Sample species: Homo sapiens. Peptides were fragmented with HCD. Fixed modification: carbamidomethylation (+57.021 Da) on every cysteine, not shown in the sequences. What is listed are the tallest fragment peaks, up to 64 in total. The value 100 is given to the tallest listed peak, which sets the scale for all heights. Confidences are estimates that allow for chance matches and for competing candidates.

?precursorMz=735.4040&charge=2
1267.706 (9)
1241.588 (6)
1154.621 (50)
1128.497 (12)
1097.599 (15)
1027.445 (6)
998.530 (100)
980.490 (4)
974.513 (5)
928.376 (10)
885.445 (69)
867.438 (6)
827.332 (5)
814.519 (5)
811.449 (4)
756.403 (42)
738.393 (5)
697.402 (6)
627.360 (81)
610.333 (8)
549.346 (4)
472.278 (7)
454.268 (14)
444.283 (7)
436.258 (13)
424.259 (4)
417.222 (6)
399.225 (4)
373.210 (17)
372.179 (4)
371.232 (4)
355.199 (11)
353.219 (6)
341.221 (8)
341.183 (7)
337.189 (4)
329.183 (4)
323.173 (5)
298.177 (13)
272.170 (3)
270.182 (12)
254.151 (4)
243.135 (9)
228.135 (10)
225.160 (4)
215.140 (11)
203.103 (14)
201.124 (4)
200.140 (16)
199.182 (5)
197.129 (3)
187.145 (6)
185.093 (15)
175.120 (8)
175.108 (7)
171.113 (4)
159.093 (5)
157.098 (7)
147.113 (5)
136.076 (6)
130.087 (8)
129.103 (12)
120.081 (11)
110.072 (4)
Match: TTIGVLEEPLGNAR, 0.99
Bonds covered: 9 of 13
Protein match: Serine/threonine-protein phosphatase 6 regulatory subunit 2 (PPP6R2, O75170)
Species: Homo sapiens
Precursor neutral mass: 1468.793 Da
Order taken from the database: P9-L10, G11-A13
Fragment annotation:
1267.706 (9) = y12
1241.588 (6) = ?
1154.621 (50) = y11
1128.497 (12) = ?
1097.599 (15) = y10
1027.445 (6) = ?
998.530 (100) = y9
980.490 (4) = ?
974.513 (5) = ?
928.376 (10) = ?
885.445 (69) = y8
867.438 (6) = y8-H2O
827.332 (5) = ?
814.519 (5) = ?
811.449 (4) = ?
756.403 (42) = y7
738.393 (5) = y7-H2O
697.402 (6) = ?
627.360 (81) = y6
610.333 (8) = y6-NH3
549.346 (4) = ?
472.278 (7) = b5
454.268 (14) = b5-H2O
444.283 (7) = a5
436.258 (13) = ?
424.259 (4) = ?
417.222 (6) = y4
399.225 (4) = GVLE internal
373.210 (17) = b4
372.179 (4) = LEE internal
371.232 (4) = TIGV internal
355.199 (11) = b4-H2O
353.219 (6) = ?
341.221 (8) = ?
341.183 (7) = ?
337.189 (4) = ?
329.183 (4) = ?
323.173 (5) = ?
298.177 (13) = b3-H2O
272.170 (3) = ?
270.182 (12) = IGV internal
254.151 (4) = ?
243.135 (9) = LE internal
228.135 (10) = ?
225.160 (4) = ?
215.140 (11) = TI internal
203.103 (14) = b2
201.124 (4) = ?
200.140 (16) = ?
199.182 (5) = ?
197.129 (3) = TI-H2O internal
187.145 (6) = TI-CO internal
185.093 (15) = b2-H2O
175.120 (8) = y1
175.108 (7) = a2
171.113 (4) = IG internal
159.093 (5) = ?
157.098 (7) = GV internal
147.113 (5) = ?
136.076 (6) = ?
130.087 (8) = ?
129.103 (12) = GV-CO internal
120.081 (11) = ?
110.072 (4) = ?